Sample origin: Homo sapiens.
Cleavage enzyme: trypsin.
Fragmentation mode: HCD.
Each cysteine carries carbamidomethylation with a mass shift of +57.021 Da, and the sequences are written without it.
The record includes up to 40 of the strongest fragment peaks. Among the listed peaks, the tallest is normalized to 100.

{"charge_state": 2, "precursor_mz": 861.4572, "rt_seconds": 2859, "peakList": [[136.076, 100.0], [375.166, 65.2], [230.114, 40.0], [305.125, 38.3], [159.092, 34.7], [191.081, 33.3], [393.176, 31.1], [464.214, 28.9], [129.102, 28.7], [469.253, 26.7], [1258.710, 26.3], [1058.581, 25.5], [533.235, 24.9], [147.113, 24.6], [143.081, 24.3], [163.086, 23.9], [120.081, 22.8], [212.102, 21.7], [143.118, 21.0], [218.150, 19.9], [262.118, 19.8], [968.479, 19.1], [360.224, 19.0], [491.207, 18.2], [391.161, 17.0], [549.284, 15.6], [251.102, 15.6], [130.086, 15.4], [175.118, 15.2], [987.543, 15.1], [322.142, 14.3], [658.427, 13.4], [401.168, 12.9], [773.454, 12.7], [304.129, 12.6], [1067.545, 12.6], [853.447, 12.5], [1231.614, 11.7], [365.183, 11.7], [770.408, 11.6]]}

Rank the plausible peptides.
[Carbamyl]-VSYASLADVDKAVAAAK - confident, 99%

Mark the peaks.
147.113: y1 +K
218.150: y2 +A
360.224: y4 +AA
658.427: y7 +KAV
773.454: y8 +D
987.543: y10 +DV
1058.581: y11 +A
1258.710: y13 +SL
143.081: b1 +[Carbamyl]-V
230.114: b2 +S
393.176: b3 +Y
464.214: b4 +A
129.102: y1-H2O
130.086: y1-NH3
212.102: b2-H2O
375.166: b3-H2O
533.235: b5-H2O
365.183: a3
251.102: int SY
304.129: int SYA-H2O
322.142: int SYA
401.168: int ADVD
136.076: imm. Y

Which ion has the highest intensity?
The ion imm. Y accounts for m/z 136.076: the immonium ion of tyrosine.

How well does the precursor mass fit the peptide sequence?
Theoretical m/z = 861.4571, thus error = +0.2 ppm.

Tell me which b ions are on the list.
b1, b2, b3 and b4.

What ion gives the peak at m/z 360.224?
That's y4 at m/z 360.224, in other words the last 4 residues (AAAK), charge 1+.